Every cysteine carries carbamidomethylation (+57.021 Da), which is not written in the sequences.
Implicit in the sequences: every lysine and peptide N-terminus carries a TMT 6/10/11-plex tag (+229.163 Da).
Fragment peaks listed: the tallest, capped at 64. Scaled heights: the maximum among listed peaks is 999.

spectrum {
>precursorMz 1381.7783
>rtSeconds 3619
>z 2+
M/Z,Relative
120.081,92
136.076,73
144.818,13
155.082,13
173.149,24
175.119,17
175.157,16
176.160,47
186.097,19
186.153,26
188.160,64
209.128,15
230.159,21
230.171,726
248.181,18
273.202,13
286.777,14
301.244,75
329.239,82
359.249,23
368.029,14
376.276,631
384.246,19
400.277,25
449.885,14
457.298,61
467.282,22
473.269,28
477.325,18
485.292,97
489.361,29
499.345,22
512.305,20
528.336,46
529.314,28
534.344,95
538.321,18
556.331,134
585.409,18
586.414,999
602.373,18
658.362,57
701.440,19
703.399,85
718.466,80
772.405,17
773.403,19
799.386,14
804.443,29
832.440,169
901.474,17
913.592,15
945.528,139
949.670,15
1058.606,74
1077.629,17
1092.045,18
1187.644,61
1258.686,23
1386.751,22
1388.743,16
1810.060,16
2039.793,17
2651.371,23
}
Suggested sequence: PGTAFELLEAQAATGYVIDPIK (99%)
Chemical formula: C122[13C]8H206N26[15N]2O37
Calculated monoisotopic mass: 2761.5308 Da
Error: +4.1 ppm
Share of listed intensity explained: 77%
Taxon: Mus musculus
Order not fixed by the main ion series: P1-G2, A12-Y16, V17-I18
Labelled peaks: y3 = 586.414, cleaved tag = 230.171, y1 = 376.276, b6 = 832.440, b7 = 945.528, b4 = 556.331, b3 = 485.292, immonium F = 120.081, b5 = 703.399, b8 = 1058.606, immonium Y = 136.076, b9 = 1187.644, a3 = 457.298, a4 = 528.336, a6 = 804.443, y2 = 489.361, y1-NH3 = 359.249, b10 = 1258.686, b3-H2O = 467.282, b11 = 1386.751, b2 = 384.246, y4 = 701.440, b4-H2O = 538.321, y6 = 913.592

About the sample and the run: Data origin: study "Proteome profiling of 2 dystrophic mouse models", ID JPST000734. The origin of the sample is Mus musculus. Sample conditions: strain: C57BL/6 background; material: tibialis anterior muscle; health: mixed: healthy and Duchenne muscular dystrophy models; multiplexed genotypes: wild type, mdx, mdx52 (3 mice each); fraction: IEF fraction 29. Proteolytic enzyme: trypsin. Mass spectrometer Q Exactive, fragmentation HCD.